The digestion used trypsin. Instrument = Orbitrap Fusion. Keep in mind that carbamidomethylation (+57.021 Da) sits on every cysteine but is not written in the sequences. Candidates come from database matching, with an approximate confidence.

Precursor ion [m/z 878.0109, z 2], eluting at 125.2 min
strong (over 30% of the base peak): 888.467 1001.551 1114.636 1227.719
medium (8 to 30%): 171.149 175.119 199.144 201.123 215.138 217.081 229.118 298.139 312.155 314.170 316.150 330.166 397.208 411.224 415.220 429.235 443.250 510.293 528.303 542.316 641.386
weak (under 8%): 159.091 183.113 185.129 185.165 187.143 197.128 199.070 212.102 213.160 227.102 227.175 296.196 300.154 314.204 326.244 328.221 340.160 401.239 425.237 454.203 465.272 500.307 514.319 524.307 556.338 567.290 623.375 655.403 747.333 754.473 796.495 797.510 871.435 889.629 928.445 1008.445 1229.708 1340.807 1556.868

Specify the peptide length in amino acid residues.
Number of residues: 15.

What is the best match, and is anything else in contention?
VVDTLIIIPNQNLFR
ID confidence: 99%
Also possible: nothing close

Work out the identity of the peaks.
171.149 = a2 | 175.119 = y1 | 187.143 = int. TL-CO | 197.128 = int. TL-H2O | 199.070 = int. DT-H2O | 199.144 = b2 | 212.102 = int. PN | 215.138 = int. TL | 217.081 = int. DT | 227.175 = int. LI | 298.139 = int. VDT-H2O | 312.155 = int. DTL-H2O | 314.170 = b3 | 316.150 = int. VDT | 328.221 = int. TLI | 330.166 = int. DTL | 340.160 = int. PNQ | 397.208 = b4-H2O | 415.220 = b4 | 429.235 = int. VDTL | 443.250 = int. DTLI | 454.203 = int. PNQN | 500.307 = a5 | 510.293 = b5-H2O | 528.303 = b5 | 567.290 = int. PNQNL | 623.375 = b6-H2O | 641.386 = b6 | 754.473 = b7 | 871.435 = y7-NH3 | 888.467 = y7 | 1001.551 = y8 | 1114.636 = y9 | 1227.719 = y10 | 1340.807 = y11 | 1556.868 = y13

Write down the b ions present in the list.
b2, b3, b4, b5, b6 and b7.

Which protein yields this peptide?
Cell division protein FtsZ (ftsZ, Q5LU54, Ruegeria pomeroyi), residues 160 to 174.